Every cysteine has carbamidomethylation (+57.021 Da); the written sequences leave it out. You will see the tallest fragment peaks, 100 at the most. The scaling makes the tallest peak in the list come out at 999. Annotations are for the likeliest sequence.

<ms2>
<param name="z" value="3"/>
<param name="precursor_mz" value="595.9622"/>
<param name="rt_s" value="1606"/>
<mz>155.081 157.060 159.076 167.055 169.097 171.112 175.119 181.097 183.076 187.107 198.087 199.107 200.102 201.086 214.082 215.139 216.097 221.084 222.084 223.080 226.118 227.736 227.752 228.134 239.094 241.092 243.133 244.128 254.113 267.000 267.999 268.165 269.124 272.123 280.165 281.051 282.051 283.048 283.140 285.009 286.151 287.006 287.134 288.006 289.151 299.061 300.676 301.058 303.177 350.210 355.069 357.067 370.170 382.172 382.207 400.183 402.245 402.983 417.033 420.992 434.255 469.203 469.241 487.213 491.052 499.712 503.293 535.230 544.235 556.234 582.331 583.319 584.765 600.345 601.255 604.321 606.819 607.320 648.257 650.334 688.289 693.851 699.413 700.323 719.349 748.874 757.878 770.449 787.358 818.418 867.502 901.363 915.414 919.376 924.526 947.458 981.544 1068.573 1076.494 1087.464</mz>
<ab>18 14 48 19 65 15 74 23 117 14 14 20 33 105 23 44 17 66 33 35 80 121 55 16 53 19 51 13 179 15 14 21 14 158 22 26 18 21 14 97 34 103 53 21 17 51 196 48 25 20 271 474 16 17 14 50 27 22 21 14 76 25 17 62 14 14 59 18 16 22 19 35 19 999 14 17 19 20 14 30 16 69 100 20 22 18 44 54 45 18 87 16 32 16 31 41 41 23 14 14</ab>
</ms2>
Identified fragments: 155.08 = int(GP), 159.08 = int(SA), 169.10 = int(PA), 171.11 = int(AV), 175.12 = y(1), 181.10 = int(PT-H2O), 183.08 = b(2)-H2O, 198.09 = int(QS-H2O), 199.11 = int(PT), 200.10 = int(AQ), 201.09 = b(2), 216.10 = int(QS), 226.12 = int(GPA), 228.13 = int(VQ), 244.13 = a(3), 254.11 = b(3)-H2O, 268.17 = int(PAV), 269.12 = int(SAQ-H2O), 272.12 = b(3), 283.14 = int(GGPA), 286.15 = y(2)-NH3, 287.13 = int(SAQ), 300.68 = y(5)++, 303.18 = y(2), 350.21 = y(6)++, 382.17 = b(4)-H2O, 400.18 = b(4), 402.25 = y(3), 434.26 = y(8)++, 469.20 = b(5)-H2O, 487.21 = b(5), 503.29 = y(4), 556.23 = b(6)-H2O, 582.33 = y(5)-H2O, 583.32 = y(5)-NH3, 600.35 = y(5), 606.82 = y(13)++, 607.32 = y(13)++ iso1, 650.33 = y(14)++, 693.85 = y(15)++, 699.41 = y(6), 748.87 = y(16)-H2O++, 757.88 = y(16)++, 770.45 = y(7), 867.50 = y(8), 901.36 = b(11)-H2O, 919.38 = b(11), 924.53 = y(9), 981.54 = y(10), 1068.57 = y(11), 1087.46 = b(13)
Match: [+42.0106]-ASAQSSGSSGGPAVPTVQR
Posterior probability: 0.99
PTMs: acetylation on the N-terminus
Chemical formula: C72H120N24O29
Theoretical neutral mass: 1784.8653 Da
Precursor mass error: -0.3 ppm
Bonds covered: 16 of 18
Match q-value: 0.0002
Neutral mass: 1784.865 Da
Residues the ladder does not order: A1-S2, G7-S8

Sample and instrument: The sample was digested using trypsin. Precursor fragmentation: HCD.